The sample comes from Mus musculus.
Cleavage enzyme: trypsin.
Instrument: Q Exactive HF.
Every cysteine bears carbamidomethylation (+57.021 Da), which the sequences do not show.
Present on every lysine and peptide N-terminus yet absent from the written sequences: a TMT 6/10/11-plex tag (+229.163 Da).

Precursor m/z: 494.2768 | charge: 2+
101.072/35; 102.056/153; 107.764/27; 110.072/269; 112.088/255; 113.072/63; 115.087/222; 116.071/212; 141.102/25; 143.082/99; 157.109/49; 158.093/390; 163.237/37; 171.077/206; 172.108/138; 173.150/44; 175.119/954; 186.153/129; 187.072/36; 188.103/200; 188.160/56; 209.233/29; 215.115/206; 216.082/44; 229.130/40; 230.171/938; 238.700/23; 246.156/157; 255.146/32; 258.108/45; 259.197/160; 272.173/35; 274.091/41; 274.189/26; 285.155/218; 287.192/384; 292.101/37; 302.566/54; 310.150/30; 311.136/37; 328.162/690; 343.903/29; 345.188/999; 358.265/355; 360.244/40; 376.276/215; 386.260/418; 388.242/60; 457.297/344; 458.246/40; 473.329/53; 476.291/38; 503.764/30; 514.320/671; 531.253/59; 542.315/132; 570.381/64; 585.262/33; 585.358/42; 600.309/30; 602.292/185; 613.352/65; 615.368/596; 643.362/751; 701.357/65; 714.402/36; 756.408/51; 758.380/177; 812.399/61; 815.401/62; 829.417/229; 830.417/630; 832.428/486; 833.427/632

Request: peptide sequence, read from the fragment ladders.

Precursor (2+) at m/z 494.2768: neutral mass 986.539 Da.

Starting from water plus a proton (19.018), the y series reads from the C-terminus:
y1 175.119: +156.101 = R
y2 246.156: +71.037 = A
y(n) 600.309: +354.153 = an unresolved gap
y(n) 701.357: +101.048 = T
Beyond the last y ion, up to the whole peptide (MH+): 286.19 = G with the terminal +229.16

b ladder, read from the N-terminal end, beginning with a proton (1.007):
b1 287.192: +286.185 = G with the terminal +229.16
b2 388.242: +101.050 = T
b4 542.315: +154.073 = perhaps G + P (order unknown)
b5 613.352: +71.037 = A
Step from the last b ion to MH+ less water: 356.18 = an unresolved gap

Given the precursor mass, the b ion at 613.352 and the y ion at 246.156 break bonds that are 129.05 apart: E

Partial sequence: GT[154.073]AEAR.

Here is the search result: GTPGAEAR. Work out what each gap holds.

154.073: PG, 154.074 by calculation
Whole peptide: calculated 986.535 Da, measured 986.539.

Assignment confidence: 98%
Marked peaks: y1 +R = 175.119, y2 +A = 246.156, y6 = 600.309, y7 +T = 701.357, b1 +G = 287.192, b2 +T = 388.242, b4 +PG = 542.315, b5 +A = 613.352, y1-H2O = 157.109, y1-NH3 = 158.093, y2-NH3 = 229.130, a1 = 259.197, a2 = 360.244, a3 = 457.297, a4 = 514.320, a5 = 585.358, imm E = 102.056, imm R-NH3 = 112.088, cleaved tag = 230.171